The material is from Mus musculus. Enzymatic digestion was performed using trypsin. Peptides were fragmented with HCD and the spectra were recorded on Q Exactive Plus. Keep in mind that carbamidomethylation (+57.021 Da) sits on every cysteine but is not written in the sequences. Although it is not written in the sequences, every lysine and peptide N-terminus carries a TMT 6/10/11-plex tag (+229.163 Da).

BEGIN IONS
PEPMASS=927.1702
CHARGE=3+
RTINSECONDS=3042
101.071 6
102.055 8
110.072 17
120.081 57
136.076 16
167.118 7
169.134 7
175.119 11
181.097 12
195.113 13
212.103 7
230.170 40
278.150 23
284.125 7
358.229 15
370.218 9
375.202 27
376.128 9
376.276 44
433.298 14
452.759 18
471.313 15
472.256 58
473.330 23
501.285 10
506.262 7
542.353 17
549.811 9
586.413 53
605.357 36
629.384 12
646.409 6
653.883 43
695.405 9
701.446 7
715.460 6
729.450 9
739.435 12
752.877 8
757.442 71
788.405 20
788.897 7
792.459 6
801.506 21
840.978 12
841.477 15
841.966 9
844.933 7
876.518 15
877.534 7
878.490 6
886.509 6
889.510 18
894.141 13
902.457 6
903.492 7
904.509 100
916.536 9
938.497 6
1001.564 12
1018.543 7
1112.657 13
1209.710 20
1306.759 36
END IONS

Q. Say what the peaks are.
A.
y1 376.28
y3 586.41
y5 801.51
y6 916.54
y8 1112.66
y9 1209.71
y9++ 605.36
y10 1306.76
y10++ 653.88
y15++ 938.50
b1 358.23
b2 471.31
b3 542.35
b4 629.38
b5 757.44
b6 904.51
b7 1001.56
y11-H3PO4++ 695.41
y13-H3PO4++ 792.46
y14-H3PO4++ 840.98
y15-H3PO4++ 889.51
b5-H2O 739.44
b6-H2O 886.51
a5 729.45
a6 876.52
int PP-CO 167.12
int PP 195.11
int PPT(+79.97) 376.13
int PPPVD 506.26
immonium Q 101.07
immonium F 120.08
intact tag 230.17
y14-H3PO4++ isotope 841.48

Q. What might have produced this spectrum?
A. QIASQFPPPPT(+79.97)PPPVDSQPLK, very strong

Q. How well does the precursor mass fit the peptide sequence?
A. The calculated m/z is 927.1660, so the error is +4.5 ppm.

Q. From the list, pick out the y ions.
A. y1, y3, y5, y6, y8, y9, y10 and y15.